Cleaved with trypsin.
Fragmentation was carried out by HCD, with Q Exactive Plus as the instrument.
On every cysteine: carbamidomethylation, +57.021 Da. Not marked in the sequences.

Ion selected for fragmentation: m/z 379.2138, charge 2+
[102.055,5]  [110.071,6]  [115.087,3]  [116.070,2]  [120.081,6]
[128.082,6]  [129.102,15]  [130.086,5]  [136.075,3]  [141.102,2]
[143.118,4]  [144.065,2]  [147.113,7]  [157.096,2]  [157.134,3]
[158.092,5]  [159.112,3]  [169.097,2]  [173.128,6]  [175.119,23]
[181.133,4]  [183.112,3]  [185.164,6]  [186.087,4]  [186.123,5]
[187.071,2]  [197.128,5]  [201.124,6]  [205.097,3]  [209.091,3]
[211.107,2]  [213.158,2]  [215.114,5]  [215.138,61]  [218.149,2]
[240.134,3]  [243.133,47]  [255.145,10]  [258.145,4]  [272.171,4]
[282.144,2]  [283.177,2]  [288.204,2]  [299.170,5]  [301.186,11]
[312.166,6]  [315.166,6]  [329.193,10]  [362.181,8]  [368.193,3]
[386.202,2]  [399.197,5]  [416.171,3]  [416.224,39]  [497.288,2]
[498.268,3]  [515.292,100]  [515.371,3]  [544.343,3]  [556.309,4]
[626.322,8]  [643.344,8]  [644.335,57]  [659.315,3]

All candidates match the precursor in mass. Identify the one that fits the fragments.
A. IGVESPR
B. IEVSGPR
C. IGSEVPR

Option B. For the b and y ions, the match counts are 3 for A, 7 for B and 4 for C.

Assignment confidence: high, 99%
Assignments: imm E (102.055); y1-NH3 (158.092); y1 (175.119); a2 (215.138); b2 (243.133); y2-NH3 (255.145); y2 (272.171); y3-NH3 (312.166); y3 (329.193); y4-NH3 (399.197); y4 (416.224); y5-NH3 (498.268); y5 (515.292); y6-H2O (626.322); y6 (644.335)